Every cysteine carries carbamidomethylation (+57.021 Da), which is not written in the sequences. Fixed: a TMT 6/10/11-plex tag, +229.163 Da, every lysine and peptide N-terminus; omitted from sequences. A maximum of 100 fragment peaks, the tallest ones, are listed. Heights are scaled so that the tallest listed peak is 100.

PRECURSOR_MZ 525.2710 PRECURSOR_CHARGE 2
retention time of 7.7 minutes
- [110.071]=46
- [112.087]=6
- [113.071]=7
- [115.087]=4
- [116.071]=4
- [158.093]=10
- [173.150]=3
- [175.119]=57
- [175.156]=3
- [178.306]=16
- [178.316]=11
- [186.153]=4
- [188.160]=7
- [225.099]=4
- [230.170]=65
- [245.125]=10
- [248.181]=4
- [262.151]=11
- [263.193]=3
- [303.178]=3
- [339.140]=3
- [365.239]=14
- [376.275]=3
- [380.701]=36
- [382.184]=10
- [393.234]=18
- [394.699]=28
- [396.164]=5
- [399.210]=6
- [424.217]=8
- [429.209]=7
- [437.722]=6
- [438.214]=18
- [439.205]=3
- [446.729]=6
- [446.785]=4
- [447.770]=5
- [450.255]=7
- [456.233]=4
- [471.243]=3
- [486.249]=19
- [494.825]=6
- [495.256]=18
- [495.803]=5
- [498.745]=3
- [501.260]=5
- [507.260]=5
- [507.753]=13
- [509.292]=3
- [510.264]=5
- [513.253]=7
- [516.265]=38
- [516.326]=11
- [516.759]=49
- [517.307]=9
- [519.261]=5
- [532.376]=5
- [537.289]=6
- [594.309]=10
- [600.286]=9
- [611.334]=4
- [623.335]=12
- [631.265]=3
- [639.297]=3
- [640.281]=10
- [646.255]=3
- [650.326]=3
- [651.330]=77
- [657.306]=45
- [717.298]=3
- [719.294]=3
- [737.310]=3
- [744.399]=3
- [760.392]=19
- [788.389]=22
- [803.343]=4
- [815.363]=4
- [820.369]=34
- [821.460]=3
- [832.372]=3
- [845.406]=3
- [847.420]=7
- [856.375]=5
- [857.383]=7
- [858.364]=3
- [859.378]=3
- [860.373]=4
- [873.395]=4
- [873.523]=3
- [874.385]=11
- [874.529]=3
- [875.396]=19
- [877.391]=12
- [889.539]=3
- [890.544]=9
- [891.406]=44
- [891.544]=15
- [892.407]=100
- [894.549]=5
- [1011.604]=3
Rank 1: YGSGGHSR - very high
Modified residues: only the fixed ones; Formula: C41[13C]4H69N14[15N]O14; Precursor mass error: +2.0 ppm; Cleavages seen: 7 of 7
Labelled peaks: 175.119 = y(1), 262.151 = y(2), 399.210 = y(3), 456.233 = y(4), 513.253 = y(5), 600.286 = y(6), 657.306 = y(7), 393.234 = b(1), 450.255 = b(2), 537.289 = b(3), 594.309 = b(4), 651.330 = b(5), 788.389 = b(6), 394.699 = b(6)++, 438.214 = b(7)++, 158.093 = y(1)-NH3, 245.125 = y(2)-NH3, 382.184 = y(3)-NH3, 439.205 = y(4)-NH3, 639.297 = y(7)-H2O, 640.281 = y(7)-NH3, 429.209 = b(7)-H2O++, 365.239 = a(1), 509.292 = a(3), 623.335 = a(5), 760.392 = a(6), 516.265 = precursor-H2O++, 516.759 = precursor-NH3++, 225.099 = HS internal, 339.140 = SGGH internal, 110.071 = imm H, 112.087 = imm R-NH3, 230.170 = intact tag

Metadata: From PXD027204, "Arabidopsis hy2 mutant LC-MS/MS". Biological source: Arabidopsis thaliana. Recorded for this sample: strain: Col-4; material: seedlings; genotype: wild type; medium: half-strength Murashige and Skoog, 1% sucrose, agar; fraction: 5. Peptides were generated by digestion with trypsin. Spectra were acquired by HCD fragmentation; the instrument was Orbitrap Fusion Lumos.